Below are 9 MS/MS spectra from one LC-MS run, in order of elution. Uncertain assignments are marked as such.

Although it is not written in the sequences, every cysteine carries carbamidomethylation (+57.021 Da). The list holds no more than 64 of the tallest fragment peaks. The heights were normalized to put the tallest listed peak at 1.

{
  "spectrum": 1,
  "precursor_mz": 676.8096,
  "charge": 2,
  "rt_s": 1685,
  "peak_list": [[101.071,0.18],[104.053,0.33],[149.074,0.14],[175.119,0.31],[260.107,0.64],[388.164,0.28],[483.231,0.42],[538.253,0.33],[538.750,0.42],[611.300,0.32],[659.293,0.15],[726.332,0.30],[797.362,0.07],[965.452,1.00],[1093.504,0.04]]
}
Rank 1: MQQPAAN[Deamidated]GHGNAR [98%]
Precursor mass error: -0.4 ppm; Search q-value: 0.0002; Protein match: Carboxylesterase (estC, Q88NS7); Location: 257-269; Neutral mass: 1351.605 Da
Identified fragments:
101.071 → Q immonium
104.053 → M immonium
175.119 → y1
260.107 → b2
388.164 → b3
483.231 → y10²⁺
538.750 → y11-NH3²⁺
611.300 → y6
726.332 → y7
797.362 → y8
965.452 → y10
1093.504 → y11

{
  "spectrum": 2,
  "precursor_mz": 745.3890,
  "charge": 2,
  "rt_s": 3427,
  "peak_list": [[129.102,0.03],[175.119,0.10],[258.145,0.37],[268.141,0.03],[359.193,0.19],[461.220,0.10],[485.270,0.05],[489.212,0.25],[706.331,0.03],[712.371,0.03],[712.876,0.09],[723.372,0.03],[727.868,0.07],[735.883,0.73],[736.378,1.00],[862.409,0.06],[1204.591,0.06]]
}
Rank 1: QRQTIGVGAGQMSR with an M+1 precursor [90%]
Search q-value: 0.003; Protein match: Bifunctional purine biosynthesis protein PurH (purH, Q88DK3); Location: 443-456; Neutral mass: 1488.763 Da (M+1 peak)
Identified fragments:
175.119 → y1
268.141 → b2-NH3
706.331 → y7
735.883 → parent-H2O²⁺
736.378 → parent-NH3²⁺
862.409 → y9
1204.591 → y12

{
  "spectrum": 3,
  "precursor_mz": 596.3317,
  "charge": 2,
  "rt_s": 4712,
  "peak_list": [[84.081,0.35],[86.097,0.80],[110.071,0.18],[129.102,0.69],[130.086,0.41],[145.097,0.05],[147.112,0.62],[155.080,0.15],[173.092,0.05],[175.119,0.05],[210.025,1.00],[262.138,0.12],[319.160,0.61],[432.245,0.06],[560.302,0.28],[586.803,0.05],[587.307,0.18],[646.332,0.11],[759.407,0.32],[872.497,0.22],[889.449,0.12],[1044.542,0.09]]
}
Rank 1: RQYPTLIGDK with an M+1 precursor [98%]
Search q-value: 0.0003; Protein match: Uncharacterized protein (PP_0319, Q88R15); Location: 46-55; Neutral mass: 1190.649 Da (M+1 peak)
Identified fragments:
84.081 → K-NH3 immonium
86.097 → L/I immonium
129.102 → y1-H2O
130.086 → y1-NH3
147.112 → y1
262.138 → y2
319.160 → y3
432.245 → y4
646.332 → b5
759.407 → b6
872.497 → b7
1044.542 → b9

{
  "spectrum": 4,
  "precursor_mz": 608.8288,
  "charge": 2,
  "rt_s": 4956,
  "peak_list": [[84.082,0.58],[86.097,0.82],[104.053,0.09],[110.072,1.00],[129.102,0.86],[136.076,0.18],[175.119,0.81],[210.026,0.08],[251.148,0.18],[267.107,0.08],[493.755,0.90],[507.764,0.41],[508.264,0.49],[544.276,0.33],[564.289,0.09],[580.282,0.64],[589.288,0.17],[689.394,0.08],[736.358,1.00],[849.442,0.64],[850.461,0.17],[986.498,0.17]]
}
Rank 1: KTHLFGELDR with an M+1 precursor [99%]
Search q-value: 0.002; Protein match: 5-aminopentanamidase (davA, Q88QV2); Location: 112-121; Neutral mass: 1215.643 Da (M+1 peak)
Identified fragments:
84.082 → K-NH3 immonium
86.097 → L/I immonium
110.072 → H immonium
175.119 → y1
251.148 → int HL
493.755 → y8²⁺
544.276 → y9²⁺
589.288 → y5
736.358 → y6
849.442 → y7
986.498 → y8

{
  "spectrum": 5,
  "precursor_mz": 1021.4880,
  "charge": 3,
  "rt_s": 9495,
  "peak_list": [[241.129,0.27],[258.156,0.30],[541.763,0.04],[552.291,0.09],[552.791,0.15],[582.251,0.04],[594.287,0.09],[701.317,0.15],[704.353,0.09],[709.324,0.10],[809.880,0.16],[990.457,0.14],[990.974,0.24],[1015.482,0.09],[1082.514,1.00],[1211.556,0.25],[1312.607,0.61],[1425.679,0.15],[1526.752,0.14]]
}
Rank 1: TRPWYKDGMNASGATLTEPYIDMTTNK with an M+1 precursor [70%]; or TRPWYKDGM[Oxidation]NAAGATLTEPYIDMTTNK with an M+1 precursor [15%]
The evidence is split between these peptides.
Neutral mass: 3061.442 Da (M+1 peak)
Identified fragments (top candidate):
241.129 → b2-NH3
258.156 → b2
541.763 → y9²⁺
594.287 → y5
704.353 → b5
709.324 → y6
809.880 → b15-H2O²⁺
990.457 → b18²⁺
1015.482 → parent-NH3³⁺
1082.514 → y9
1211.556 → y10
1312.607 → y11
1425.679 → y12
1526.752 → y13

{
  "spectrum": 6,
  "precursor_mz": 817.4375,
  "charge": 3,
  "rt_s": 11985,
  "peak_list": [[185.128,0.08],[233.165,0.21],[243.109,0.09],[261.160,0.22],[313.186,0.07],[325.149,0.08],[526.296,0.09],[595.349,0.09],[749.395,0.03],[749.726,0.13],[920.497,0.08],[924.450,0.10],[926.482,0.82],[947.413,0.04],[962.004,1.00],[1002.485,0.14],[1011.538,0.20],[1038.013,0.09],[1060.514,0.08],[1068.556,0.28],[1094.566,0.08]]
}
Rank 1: ALQNVAPSQLADRNLFDFTSLK with an M+2 precursor [90%]
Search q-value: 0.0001; Protein match: tRNA-cytidine(32) 2-sulfurtransferase (ttcA, Q88MD2); Location: 238-259; Neutral mass: 2449.291 Da (M+2 peak)
Identified fragments:
185.128 → b2
233.165 → int LF-CO
243.109 → int QN
261.160 → int LF
313.186 → b3
526.296 → b5
595.349 → y5
926.482 → y16²⁺
962.004 → y17²⁺
1011.538 → y18²⁺
1068.556 → y19²⁺

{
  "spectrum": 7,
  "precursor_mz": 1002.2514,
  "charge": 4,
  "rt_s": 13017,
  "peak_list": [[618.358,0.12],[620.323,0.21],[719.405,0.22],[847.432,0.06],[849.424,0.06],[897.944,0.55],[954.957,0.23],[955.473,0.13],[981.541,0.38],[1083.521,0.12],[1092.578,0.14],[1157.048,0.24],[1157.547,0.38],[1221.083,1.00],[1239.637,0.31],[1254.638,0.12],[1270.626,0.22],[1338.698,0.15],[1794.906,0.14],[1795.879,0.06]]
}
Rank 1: VKYNITPEFFVQVGAFEQNPSNLETGN[Deamidated]GFKLSGSGTK [85%]
Precursor mass error: -0.8 ppm; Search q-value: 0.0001; Protein match: Carbohydrate-selective porin (oprB-I, Q88P34); Location: 206-242; Neutral mass: 4004.976 Da
Identified fragments:
618.358 → b5
620.323 → b10²⁺
719.405 → b6
849.424 → y17²⁺
897.944 → y18²⁺
954.957 → y19²⁺
981.541 → y10
1083.521 → y21²⁺
1092.578 → b9
1157.048 → y22²⁺
1157.547 → y22²⁺ iso1
1221.083 → y24²⁺
1239.637 → b10
1254.638 → y13
1270.626 → y25²⁺
1338.698 → b11
1794.906 → y18

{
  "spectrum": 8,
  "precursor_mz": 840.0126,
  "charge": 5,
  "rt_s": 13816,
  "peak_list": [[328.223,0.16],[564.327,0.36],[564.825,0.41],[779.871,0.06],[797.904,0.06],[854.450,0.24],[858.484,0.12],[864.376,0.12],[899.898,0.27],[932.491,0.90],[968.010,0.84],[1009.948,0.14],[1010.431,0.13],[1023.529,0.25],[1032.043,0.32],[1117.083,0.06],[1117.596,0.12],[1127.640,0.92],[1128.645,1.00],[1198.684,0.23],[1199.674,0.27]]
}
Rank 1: LTQDSPGASRDTDYGYAYGLQAGVIQDITDKASVELGYR with an M+2 precursor [60%]
Neutral mass: 4195.027 Da (M+2 peak)
Identified fragments:
797.904 → y14²⁺
854.450 → y15²⁺
864.376 → b16²⁺
899.898 → b17²⁺
932.491 → y17²⁺
968.010 → y18²⁺
1009.948 → b19²⁺
1023.529 → y19-NH3²⁺
1032.043 → y19²⁺
1117.083 → y21²⁺

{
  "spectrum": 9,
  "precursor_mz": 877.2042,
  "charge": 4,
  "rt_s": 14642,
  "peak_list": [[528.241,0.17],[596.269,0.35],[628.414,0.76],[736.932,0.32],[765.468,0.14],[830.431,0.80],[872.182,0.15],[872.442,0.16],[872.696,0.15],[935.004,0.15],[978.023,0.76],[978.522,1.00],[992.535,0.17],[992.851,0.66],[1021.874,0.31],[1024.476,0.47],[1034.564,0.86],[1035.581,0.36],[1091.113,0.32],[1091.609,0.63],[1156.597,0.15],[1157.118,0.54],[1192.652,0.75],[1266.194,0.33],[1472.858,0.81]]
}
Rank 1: PNTQSPYNAFAMLLSSN[Deamidated]GHPVTPAELHGLLIGR with an M+2 precursor [60%]; or PNTQSPYNAFAMLLSSNGHPVTPAELHGLLIGR with an M+3 precursor [30%]
Either deamidation, or the instrument picked a heavier isotope.
Protein match: UPF0149 protein PP_5201 (PP_5201, Q88CI0); Location: 2-34; Neutral mass: 3504.788 Da (M+2 peak)
Identified fragments (top candidate):
528.241 → b5
628.414 → y6
736.932 → y14²⁺
765.468 → y7
872.182 → parent-H2O⁴⁺
872.442 → parent-NH3⁴⁺
872.696 → parent-NH3⁴⁺ iso1
935.004 → y18²⁺
978.522 → y19²⁺
992.851 → y28³⁺
1021.874 → y29³⁺
1091.609 → y21²⁺
1157.118 → y22²⁺
1192.652 → y23²⁺
1266.194 → y24²⁺
1472.858 → y14

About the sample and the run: Origin (species): Pseudomonas putida KT2440. Recorded for this sample: strain: PaW85 (KT2440 isogenic); material: whole cells; genotype: wild type; medium: M9 glucose + casamino acids; time: mid-log phase. The digestion used trypsin. Measured on LTQ Orbitrap XL.